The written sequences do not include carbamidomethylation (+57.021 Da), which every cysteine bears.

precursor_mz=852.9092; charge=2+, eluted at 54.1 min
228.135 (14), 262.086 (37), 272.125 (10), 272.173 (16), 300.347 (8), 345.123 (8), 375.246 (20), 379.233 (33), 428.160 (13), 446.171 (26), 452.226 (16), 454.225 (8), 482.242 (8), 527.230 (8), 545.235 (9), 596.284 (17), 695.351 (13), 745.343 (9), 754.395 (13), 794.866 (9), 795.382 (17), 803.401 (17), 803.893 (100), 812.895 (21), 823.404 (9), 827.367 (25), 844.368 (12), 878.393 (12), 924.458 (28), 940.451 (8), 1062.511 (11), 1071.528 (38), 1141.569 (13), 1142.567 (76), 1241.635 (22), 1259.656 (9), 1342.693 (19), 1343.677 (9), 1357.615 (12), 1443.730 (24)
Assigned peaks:
  228.135 QV internal
  262.086 b2+
  345.123 b3-H2O+
  446.171 b4-H2O+
  454.225 y8-NH3++
  482.242 y4+
  545.235 b5-H2O+
  596.284 y5+
  695.351 y6+
  823.404 y7+
  924.458 y8+
  1071.528 y9+
  1142.567 y10+
  1241.635 y11+
  1342.693 y12+
  1443.730 y13+
Candidates:
#1 TCTTVAFTQVNSEDK[+4.0251]: 0.99
Modified residues: a SILAC label on K15; Formula: C70H109[2H]4N19O28S; Calculated monoisotopic mass: 1703.7974 Da; Precursor error: +3.8 ppm; Bonds covered: 10 of 14; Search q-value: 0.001; Neutral mass: 1703.804 Da; Order not fixed by the main ion series: T1-C2, S12-K15

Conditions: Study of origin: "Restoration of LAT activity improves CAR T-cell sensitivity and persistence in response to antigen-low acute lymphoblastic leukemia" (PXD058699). Organism(s): Homo sapiens. Sample conditions: strain: Jurkat (CD22BBz CAR clone) co-incubated with NALM6; material: cells; time: 15 min co-incubation; extract: phosphopeptides (TiO2 and Fe-NTA enrichment); fraction: high pH fraction 11. The protease used was trypsin. The instrument in this experiment was Q Exactive HF-X; ions were fragmented by HCD.